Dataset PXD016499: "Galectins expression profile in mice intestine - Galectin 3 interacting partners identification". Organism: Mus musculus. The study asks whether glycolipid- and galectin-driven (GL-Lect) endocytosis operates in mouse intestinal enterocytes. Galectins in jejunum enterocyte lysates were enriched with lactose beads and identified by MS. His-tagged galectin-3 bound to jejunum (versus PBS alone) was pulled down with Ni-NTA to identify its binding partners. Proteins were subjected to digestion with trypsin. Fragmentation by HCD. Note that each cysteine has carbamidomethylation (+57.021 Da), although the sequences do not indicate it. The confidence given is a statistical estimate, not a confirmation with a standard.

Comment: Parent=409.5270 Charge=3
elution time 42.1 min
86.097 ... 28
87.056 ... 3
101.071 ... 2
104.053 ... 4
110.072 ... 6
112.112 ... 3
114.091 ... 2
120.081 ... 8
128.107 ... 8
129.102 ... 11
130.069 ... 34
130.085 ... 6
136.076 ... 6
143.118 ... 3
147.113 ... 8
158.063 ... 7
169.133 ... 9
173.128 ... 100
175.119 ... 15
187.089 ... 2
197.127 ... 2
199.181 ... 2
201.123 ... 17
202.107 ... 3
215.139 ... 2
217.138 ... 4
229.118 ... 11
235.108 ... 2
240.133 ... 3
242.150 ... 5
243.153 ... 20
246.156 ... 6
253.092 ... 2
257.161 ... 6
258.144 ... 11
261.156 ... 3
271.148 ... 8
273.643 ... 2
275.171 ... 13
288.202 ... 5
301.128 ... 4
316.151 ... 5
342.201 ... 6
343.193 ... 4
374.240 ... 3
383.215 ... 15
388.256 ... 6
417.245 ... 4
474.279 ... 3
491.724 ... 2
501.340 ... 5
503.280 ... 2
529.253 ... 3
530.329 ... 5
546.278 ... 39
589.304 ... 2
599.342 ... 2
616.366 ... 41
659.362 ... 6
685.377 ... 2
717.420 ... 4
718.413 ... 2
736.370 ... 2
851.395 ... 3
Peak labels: y1 +R (175.119) | y4 +GKN (474.279) | y5 +D (589.304) | y6 +F (736.370) | y7 +D (851.395) | y8 2+ +M (491.724) | a2 (217.138) | imm L/I (86.097) | imm N (87.056) | imm M (104.053) | imm F (120.081)
Best candidate: LMMDFDGKNR, 90%
Chemical formula: C51H83N15O16S2; Theoretical neutral mass: 1225.5584 Da; Bonds covered: 6 of 9; Protein match: RNA-binding protein 47 (Rbm47, Q91WT8); Position in protein: 102-111; Species: Mus musculus; Neutral mass: 1225.559 Da; Residues the ladder does not order: L1-M2, G7-N9